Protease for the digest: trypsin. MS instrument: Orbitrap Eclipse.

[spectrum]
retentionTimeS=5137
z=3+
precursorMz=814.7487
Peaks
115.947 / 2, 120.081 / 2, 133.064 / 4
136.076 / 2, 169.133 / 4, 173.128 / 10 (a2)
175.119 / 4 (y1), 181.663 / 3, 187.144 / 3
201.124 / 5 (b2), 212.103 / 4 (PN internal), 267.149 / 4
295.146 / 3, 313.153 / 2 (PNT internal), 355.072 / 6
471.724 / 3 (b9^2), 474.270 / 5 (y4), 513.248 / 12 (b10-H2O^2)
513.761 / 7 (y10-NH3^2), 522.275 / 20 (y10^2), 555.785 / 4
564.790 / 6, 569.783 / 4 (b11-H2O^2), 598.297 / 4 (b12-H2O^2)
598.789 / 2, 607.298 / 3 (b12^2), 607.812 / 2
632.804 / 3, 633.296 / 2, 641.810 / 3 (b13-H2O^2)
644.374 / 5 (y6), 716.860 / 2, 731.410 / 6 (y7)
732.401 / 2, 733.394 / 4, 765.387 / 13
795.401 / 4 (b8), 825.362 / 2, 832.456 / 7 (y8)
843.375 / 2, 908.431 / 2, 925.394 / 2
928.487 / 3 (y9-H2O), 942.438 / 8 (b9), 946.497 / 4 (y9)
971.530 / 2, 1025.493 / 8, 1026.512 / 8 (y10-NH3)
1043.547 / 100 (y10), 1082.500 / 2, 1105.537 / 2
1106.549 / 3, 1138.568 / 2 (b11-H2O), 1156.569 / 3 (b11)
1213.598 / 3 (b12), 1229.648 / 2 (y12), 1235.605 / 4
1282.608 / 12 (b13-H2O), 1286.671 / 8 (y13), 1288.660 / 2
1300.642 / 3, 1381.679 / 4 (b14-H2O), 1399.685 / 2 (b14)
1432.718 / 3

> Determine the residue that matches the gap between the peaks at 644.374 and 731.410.
With a residue mass of 87.032, serine (S) matches the gap of 87.036.

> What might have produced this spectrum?
TVEGSHALM(+15.99)TIGSVPNTSGLGLER
Posterior probability: 99%

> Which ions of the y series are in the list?
y1, y4, y6, y7, y8, y9, y10, y12 and y13.

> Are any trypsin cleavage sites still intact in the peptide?
No site was missed.

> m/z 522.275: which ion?
The signal at m/z 522.275 corresponds to y10^2, namely the last 10 residues (PNTSGLGLER), charge 2+.

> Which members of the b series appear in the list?
b2, b8, b9, b11, b12 and b14.